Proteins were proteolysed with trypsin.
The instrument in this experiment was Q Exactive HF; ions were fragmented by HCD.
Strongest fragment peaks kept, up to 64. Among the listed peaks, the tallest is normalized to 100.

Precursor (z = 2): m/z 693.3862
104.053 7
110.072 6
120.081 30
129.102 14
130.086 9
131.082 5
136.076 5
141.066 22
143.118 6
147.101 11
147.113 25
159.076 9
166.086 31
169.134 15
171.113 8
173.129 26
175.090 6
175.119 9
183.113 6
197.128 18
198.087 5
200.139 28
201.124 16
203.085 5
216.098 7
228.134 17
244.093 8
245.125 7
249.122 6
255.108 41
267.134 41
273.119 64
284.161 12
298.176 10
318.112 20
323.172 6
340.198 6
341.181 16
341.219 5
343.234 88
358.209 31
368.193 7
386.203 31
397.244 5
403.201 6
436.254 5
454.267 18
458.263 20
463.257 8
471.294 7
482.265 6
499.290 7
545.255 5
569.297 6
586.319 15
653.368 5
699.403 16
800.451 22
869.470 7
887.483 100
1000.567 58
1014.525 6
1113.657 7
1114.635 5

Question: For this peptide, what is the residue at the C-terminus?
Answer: K, lysine.

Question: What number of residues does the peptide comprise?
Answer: Number of residues: 13.

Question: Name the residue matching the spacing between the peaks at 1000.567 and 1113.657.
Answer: Peak-to-peak difference 113.090; matches leucine or isoleucine (L/I), residue mass 113.084.

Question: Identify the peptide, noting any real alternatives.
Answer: {"GTNLLSTLQDPVK": "high, 99%"}

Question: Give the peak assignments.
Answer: y1-H2O 129.102, y1-NH3 130.086, a2 131.082, b2-H2O 141.066, y1 147.113, b2 159.076, internal-PV-CO 169.134, internal-LS-CO 173.129, internal-LS-H2O 183.113, internal-PV 197.128, internal-TN-H2O 198.087, internal-NL-CO 200.139, internal-LS 201.124, internal-TN 216.098, internal-NL 228.134, internal-QD 244.093, a3 245.125, b3-H2O 255.108, b3 273.119, internal-NLL 341.219, y3 343.234, a4 358.209, b4-H2O 368.193, b4 386.203, y4 458.263, a5 471.294, b5-NH3 482.265, b5 499.290, b6-NH3 569.297, b6 586.319, y6 699.403, b8 800.451, y8-H2O 869.470, y8 887.483, y9 1000.567, y10 1113.657